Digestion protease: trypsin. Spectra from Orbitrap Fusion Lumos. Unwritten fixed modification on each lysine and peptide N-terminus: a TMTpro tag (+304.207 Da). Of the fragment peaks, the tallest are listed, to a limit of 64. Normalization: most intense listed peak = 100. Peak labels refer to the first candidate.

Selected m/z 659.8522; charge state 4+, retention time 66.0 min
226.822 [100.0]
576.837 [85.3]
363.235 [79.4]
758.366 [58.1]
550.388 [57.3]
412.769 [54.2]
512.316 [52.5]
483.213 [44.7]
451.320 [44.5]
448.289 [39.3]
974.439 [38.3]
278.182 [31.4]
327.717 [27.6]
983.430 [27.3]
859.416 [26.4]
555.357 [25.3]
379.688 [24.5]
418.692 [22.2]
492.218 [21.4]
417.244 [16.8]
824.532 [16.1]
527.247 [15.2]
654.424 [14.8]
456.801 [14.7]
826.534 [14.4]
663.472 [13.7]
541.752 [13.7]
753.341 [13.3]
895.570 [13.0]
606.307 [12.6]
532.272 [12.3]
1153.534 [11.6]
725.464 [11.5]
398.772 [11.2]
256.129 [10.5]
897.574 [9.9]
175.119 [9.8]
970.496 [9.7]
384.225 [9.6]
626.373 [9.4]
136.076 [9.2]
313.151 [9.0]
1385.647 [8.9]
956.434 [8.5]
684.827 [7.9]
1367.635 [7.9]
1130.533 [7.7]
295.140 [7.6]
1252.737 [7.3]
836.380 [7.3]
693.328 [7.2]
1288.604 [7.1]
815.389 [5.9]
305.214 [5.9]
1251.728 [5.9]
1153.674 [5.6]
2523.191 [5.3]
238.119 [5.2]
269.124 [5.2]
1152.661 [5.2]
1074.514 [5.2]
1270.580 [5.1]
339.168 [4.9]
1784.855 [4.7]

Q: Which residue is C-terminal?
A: Arginine (R).

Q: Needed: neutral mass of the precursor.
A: With 1.00728 as the proton mass, (m/z − 1.00728) × 4 = 2635.380 Da.

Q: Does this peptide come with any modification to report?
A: No modifications to list.

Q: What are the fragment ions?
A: 175.12 = y1, 238.12 = internal PGT-H2O, 256.13 = internal PGT, 278.18 = b2++, 305.21 = tag ion, 313.15 = internal PGTG, 327.72 = b3++, 363.24 = b4++, 379.69 = y6++, 412.77 = b5++, 417.24 = y3, 448.29 = b6++, 512.32 = b7++, 527.25 = internal PGTGVD, 532.27 = y4, 555.36 = b2, 576.84 = b8++, 626.37 = b9++, 654.42 = b3, 693.33 = y13++, 725.46 = b4, 758.37 = y6, 824.53 = b5, 859.42 = y7, 895.57 = b6, 956.43 = y8-H2O, 974.44 = y8, 1130.53 = y10, 1152.66 = b8, 1153.67 = b8 iso1, 1251.73 = b9, 1252.74 = b9 iso1, 1270.58 = y12-H2O, 1288.60 = y12, 1367.64 = y13-H2O, 1385.65 = y13

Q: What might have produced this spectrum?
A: IHVAVAQEVPGTGVDTPEDLER - 99%
Probably co-isolated: EGDM(ox)TEVAYIVK/3 at m/z 660.36, with 451.32 = y1, 550.39 = y2, 606.31 = b3, 663.47 = y3, 753.34 = b4, 826.53 = y4, 897.57 = y5, 983.43 = b6, 1153.53 = b8